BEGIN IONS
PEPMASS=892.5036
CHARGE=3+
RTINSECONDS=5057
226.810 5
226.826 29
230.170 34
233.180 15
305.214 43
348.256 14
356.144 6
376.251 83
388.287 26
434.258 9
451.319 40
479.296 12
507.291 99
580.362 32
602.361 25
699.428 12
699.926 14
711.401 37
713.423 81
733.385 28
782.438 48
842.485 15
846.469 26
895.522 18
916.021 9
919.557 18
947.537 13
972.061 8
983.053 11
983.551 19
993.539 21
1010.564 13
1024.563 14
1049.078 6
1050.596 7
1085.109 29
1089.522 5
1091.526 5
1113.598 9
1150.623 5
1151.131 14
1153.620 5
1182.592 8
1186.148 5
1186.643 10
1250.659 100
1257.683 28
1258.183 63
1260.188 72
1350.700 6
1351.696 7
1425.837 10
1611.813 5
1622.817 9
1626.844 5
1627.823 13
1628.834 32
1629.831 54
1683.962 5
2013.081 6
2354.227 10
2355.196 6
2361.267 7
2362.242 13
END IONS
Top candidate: (+304.21)-AMPELFK(+304.21)PEEIAMEK(+304.21) - very strong, 99%
Modified residues: a TMTpro tag on the N-terminus, a TMTpro tag on K7 and a TMTpro tag on K15; Molecular formula: C103[13C]21H202N20[15N]6O33S2; Theoretical neutral mass: 2674.4896 Da; Mass error: -0.2 ppm; Explained intensity: 58%; Bond coverage: 12 of 14; Protein: Putative inactivated Zn-dependent peptidase, PMBA ortholog (pmbA, Q6MPA0); Position in protein: 107-121; Precursor neutral mass: 2674.489 Da; Order not shown by the fragments: P3-E4, P8-E9
Peak identities: tag ion 305.214; a1+ 348.256; int(PEE) 356.144; b1+ 376.251; y1+ 451.319; a2+ 479.296; b2+ 507.291; y2+ 580.362; y3+ 711.401; b7++ 713.423; b4+ 733.385; y4+ 782.438; b5+ 846.469; y5+ 895.522; int(PELFK(+304.21)) 919.557; b11++ 947.537; y11++ 972.061; b12++ 983.053; b12++ M+1 983.551; b6+ 993.539; y6+ 1024.563; y13++ 1085.109; y14++ 1150.623; y14++ M+1 1151.131; y8+ 1250.659; b7+ 1425.837

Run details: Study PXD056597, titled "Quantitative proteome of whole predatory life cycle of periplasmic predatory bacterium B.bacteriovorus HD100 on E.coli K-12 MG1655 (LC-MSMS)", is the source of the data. This one is from Bdellovibrio bacteriovorus HD100. Digestion: trypsin. Source instrument: Orbitrap Fusion Lumos.